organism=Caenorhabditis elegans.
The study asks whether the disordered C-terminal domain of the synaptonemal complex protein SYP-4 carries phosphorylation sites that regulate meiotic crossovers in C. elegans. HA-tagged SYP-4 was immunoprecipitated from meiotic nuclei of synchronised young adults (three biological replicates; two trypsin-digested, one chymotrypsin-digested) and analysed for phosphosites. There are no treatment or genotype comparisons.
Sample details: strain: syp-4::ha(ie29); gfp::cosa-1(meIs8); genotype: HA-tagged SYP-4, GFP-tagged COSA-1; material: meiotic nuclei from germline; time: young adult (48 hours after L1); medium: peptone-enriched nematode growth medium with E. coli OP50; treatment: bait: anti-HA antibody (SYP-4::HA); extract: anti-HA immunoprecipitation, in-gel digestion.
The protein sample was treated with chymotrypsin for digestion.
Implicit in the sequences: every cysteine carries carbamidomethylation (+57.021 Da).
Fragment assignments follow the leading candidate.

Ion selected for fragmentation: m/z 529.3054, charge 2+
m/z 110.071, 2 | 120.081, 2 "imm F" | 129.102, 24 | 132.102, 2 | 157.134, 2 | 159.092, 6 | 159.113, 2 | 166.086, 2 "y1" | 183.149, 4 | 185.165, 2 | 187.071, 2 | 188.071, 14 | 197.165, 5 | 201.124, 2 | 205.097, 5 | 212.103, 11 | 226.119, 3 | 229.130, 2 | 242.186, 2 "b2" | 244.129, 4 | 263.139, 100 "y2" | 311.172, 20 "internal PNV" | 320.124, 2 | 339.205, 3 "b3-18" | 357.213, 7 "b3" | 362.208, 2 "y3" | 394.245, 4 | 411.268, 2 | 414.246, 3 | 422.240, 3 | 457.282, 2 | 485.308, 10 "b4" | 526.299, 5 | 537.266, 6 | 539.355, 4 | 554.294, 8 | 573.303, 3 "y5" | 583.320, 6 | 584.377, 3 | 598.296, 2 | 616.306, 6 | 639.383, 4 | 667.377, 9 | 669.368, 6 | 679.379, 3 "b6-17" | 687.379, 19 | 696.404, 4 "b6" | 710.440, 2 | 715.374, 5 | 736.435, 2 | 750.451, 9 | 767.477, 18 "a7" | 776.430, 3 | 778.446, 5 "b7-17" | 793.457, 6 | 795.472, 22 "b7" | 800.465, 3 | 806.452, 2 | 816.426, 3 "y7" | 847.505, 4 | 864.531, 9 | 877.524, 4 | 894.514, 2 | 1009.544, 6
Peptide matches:
1) KIDKPNVPF, probability 99%
Modifications: none
Monoisotopic mass: 1056.5968 Da
Precursor mass error: -0.5 ppm
Intensity explained: 46%
Bond coverage: 6 of 8
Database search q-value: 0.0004
Termini: one end was not made by the enzyme